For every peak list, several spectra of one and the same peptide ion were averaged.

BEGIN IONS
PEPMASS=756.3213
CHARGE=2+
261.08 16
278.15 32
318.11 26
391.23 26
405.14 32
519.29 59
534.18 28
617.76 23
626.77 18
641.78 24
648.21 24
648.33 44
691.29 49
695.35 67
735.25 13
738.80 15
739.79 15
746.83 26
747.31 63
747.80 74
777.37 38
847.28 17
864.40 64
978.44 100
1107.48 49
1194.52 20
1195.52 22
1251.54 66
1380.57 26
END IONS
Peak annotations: 278.15 y2 +MK; 391.23 y3 +L; 519.29 y4 +Q; 648.33 y5 +E; 777.37 y6 +E; 864.40 y7 +S; 978.44 y8 +N; 1107.48 y9 +E; 1194.52 y10 +S; 1251.54 y11 +G; 1380.57 y12 +E; 261.08 b2 +ME; 318.11 b3 +G; 405.14 b4 +S; 534.18 b5 +E; 648.21 b6 +N; 735.25 b7 +S; 617.76 y11-NH3 2+; 747.31 precursor-H2O 2+; 747.80 precursor-NH3 2+; 1195.52 y10 isotope
Suggested sequence: MEGSENSEEQLMK (prob. 99%)
Modifications: none
Molecular formula: C59H98N16O26S2
Calculated mass: 1510.6280 Da
Share of listed intensity explained: 78%
Stretches of unproven order: M12-K13

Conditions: The sample under study is from Zea mays. The method of fragmentation was CID.